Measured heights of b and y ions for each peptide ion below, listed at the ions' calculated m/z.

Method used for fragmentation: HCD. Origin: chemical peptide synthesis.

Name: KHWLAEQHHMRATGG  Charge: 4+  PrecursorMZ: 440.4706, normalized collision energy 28
597.775/100 "y11^2"
562.257/35 "y10^2"
365.177/21 "y7^2"
544.260/14 "y14^3"
433.706/12 "y8^2"
592.287/12 "y6"
452.240/11 "b3"
654.317/11 "y12^2"
729.346/10 "y7"
497.735/9 "y9^2"
398.853/7 "y11^3"
231.127/6 "y5^2"
266.161/6 "b2"
461.247/5 "y5"
283.166/4 "b4^2"
498.574/3 "y13^3"
515.765/3 "b8^2"
747.357/3 "y13^2"
133.061/2 "y2"
318.684/2 "b5^2"
389.865/2 "b9^3"
565.325/2 "b4"
866.405/2 "y8"
226.624/1 "b3^2"
383.206/1 "b6^2"

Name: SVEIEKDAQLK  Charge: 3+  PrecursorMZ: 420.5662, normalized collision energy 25
537.295/100 "y9^2"
187.108/17 "b2"
472.774/12 "y8^2"
586.830/11 "y10^2"
574.320/6 "y5"
831.457/6 "y7"
702.414/5 "y6"
147.113/4 "y1"
416.232/4 "y7^2"
351.711/3 "y6^2"
459.293/3 "y4"
260.197/2 "y2"
316.150/2 "b3"

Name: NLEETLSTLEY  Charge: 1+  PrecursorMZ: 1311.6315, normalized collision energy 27
700.351/100 "b6"
1130.558/56 "b10"
587.267/55 "b5"
787.383/43 "b7"
1001.515/21 "b9"